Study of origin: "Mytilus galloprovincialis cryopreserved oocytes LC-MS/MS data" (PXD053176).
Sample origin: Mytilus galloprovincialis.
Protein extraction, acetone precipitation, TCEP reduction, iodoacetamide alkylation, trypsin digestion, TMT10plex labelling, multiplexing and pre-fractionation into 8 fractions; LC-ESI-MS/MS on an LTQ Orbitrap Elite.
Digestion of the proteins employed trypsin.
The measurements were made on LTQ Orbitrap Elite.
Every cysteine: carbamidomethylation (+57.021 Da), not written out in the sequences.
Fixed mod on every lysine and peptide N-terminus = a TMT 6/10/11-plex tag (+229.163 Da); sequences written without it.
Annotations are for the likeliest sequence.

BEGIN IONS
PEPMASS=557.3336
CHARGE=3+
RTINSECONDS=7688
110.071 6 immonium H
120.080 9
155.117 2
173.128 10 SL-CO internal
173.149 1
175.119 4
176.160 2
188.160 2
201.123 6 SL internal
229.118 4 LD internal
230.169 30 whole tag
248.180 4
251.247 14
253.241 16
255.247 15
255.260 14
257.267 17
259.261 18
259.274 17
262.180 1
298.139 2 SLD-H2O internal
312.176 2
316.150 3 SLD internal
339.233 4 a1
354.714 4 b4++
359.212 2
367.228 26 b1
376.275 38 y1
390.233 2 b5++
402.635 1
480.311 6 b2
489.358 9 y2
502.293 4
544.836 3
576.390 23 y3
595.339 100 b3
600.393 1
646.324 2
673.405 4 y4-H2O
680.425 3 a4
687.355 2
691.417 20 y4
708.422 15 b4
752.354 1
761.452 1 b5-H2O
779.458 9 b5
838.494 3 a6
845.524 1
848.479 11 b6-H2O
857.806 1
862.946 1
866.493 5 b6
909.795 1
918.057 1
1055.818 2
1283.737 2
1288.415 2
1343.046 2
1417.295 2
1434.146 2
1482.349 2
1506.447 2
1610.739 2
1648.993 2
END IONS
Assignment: HLDLASLDSIK
Confidence: confident, 99%
Modified residues: only the fixed ones | Monoisotopic mass: 1668.9816 Da | Bonds covered: 10 of 10 | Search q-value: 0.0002 | Protein: Retinol dehydrogenase 13 (MGAL_10B057752, A0A8B6GH15) | Taxon: Mytilus galloprovincialis